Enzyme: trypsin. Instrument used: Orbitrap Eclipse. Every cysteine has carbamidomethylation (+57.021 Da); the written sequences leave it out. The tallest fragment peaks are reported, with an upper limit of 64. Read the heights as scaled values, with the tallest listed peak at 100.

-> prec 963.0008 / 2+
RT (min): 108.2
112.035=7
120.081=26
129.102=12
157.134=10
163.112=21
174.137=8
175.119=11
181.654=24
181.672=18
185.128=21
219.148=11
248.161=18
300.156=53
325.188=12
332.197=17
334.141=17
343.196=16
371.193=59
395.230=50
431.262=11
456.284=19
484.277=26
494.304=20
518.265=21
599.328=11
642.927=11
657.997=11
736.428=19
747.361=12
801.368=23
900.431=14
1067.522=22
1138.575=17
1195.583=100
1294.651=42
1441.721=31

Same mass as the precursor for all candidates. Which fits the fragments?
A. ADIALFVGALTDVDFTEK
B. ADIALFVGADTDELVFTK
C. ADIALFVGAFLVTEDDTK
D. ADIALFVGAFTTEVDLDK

The answer is B. Counting the matched b and y ions gives 8 for A, 12 for B, 9 for C and 8 for D.

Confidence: very strong, 99%
Ion assignments: 120.08 imm. F; 129.10 y1-H2O; 157.13 int. IA-CO; 185.13 int. IA; 248.16 y2; 300.16 b3; 332.20 int. ALF; 343.20 a4; 371.19 b4; 395.23 y3; 456.28 a5; 484.28 b5; 494.30 y4; 736.43 y6; 1067.52 y9; 1138.58 y10; 1195.58 y11; 1294.65 y12; 1441.72 y13